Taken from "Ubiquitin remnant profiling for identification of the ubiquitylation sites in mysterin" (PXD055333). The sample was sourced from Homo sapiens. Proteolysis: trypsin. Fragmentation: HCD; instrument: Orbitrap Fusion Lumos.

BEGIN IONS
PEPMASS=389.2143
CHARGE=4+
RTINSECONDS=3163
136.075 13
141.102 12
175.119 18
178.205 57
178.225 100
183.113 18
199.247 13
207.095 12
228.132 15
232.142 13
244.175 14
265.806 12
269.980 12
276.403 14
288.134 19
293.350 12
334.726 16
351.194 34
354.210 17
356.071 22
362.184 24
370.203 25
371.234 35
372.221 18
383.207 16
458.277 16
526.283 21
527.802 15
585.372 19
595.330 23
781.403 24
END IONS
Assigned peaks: 175.12 y1 +R; 371.23 y3 +VP; 458.28 y4 +S; 595.33 y5 +H; 781.40 y6 +W; 228.13 b2 +VQ; 354.21 y3-NH3
Best match: VQVFGK[+114.0429]WHSVPR
Confidence in the match: 98%
Modifications: a diglycine remnant of ubiquitin on K6
Calculated monoisotopic mass: 1552.8263 Da
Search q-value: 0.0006
Protein match: DNA oxidative demethylase ALKBH2 (ALKBH2, Q6NS38)
Protein positions: 99-110
Observed mass: 1552.828 Da